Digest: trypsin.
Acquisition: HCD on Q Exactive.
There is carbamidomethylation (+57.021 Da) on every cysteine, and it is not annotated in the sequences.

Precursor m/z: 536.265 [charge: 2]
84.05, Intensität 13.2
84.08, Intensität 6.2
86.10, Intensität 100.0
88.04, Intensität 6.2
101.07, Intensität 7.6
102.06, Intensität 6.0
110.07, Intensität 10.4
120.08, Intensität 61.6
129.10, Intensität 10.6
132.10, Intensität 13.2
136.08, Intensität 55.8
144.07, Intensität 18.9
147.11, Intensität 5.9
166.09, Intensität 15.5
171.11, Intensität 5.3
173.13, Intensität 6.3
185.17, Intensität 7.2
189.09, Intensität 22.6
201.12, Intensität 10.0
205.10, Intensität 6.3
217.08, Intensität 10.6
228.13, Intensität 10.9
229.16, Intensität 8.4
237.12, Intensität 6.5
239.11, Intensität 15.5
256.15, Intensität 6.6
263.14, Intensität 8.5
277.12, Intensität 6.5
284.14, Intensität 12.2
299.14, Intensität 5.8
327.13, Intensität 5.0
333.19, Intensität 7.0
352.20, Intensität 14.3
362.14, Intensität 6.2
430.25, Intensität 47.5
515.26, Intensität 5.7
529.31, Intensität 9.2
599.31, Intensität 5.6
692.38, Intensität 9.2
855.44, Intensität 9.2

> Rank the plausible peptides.
DTYYVPWK (confidence 99%)

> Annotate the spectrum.
136.08 = immonium Y, 430.25 = y3, 189.09 = a2, 217.08 = b2, 129.10 = y1-18, 529.31 = y4, 855.44 = y6, 692.38 = y5, 333.19 = y2, 84.08 = immonium K-17, 88.04 = a1, 362.14 = b3-18, 147.11 = y1

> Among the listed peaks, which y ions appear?
y1, y2, y3, y4, y5 and y6.

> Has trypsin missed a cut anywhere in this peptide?
No site was missed.

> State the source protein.
NADH dehydrogenase [ubiquinone] 1 beta subcomplex subunit 7 (NEMVEDRAFT_v1g232250, A7RTS0), residues 41 to 48 (shared; other genes: 1).

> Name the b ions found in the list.
b2.